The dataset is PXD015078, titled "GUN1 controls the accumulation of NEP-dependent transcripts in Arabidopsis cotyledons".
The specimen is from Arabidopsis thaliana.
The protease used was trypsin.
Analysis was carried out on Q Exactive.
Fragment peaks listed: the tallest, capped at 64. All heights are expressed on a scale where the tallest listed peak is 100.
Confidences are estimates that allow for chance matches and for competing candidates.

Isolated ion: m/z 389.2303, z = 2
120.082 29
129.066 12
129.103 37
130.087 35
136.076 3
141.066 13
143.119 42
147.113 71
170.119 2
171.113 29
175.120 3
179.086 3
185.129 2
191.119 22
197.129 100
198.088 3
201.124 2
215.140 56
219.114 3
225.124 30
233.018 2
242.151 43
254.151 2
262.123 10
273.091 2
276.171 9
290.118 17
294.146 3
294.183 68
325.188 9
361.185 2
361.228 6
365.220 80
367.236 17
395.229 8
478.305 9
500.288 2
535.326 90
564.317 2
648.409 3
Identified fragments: 147.113 [y1 +K] | 294.183 [y2 +F] | 365.220 [y3 +A] | 478.305 [y4 +L] | 535.326 [y5 +G] | 648.409 [y6 +L] | 129.103 [y1-H2O] | 130.087 [y1-NH3] | 276.171 [y2-H2O] | 225.124 [b2-H2O] | 395.229 [b4-H2O] | 215.140 [a2] | 143.119 [LG-CO internal] | 171.113 [LG internal] | 185.129 [LA internal] | 191.119 [AF-CO internal] | 219.114 [AF internal] | 242.151 [GLA internal] | 120.082 [imm(F)]
Sequence: ELGLAFK, probability 99%
Error: +3.6 ppm | Matched intensity: 76% | Bonds covered: 6 of 6 | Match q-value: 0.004 | Residues whose order the peaks leave open: none